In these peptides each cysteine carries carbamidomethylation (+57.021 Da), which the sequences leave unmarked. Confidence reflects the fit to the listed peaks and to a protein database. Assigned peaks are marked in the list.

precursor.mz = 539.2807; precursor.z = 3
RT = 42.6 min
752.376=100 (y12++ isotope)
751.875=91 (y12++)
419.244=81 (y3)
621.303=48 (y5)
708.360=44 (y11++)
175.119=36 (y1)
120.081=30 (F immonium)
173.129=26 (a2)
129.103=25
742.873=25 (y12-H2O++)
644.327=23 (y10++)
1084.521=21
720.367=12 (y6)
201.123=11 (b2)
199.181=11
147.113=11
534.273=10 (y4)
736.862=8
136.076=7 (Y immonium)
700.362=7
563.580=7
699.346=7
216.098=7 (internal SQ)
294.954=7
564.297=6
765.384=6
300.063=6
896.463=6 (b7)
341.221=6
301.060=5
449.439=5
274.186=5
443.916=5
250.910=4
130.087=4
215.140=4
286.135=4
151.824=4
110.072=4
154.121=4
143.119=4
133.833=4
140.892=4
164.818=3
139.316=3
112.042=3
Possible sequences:
- ISQYRFTVSDLMR - 99%
Modifications: none | Formula: C71H114N20O21S | Calculated mass: 1614.8188 Da | Precursor error: +0.9 ppm | Explained intensity: 74% | Bonds covered: 8 of 12 | Organism: Homo sapiens | Stretches of unproven order: Y4-T7, L11-M12

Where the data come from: Taxonomy: Homo sapiens. Enzymatic digestion was performed using trypsin. Fragmentation was done with HCD.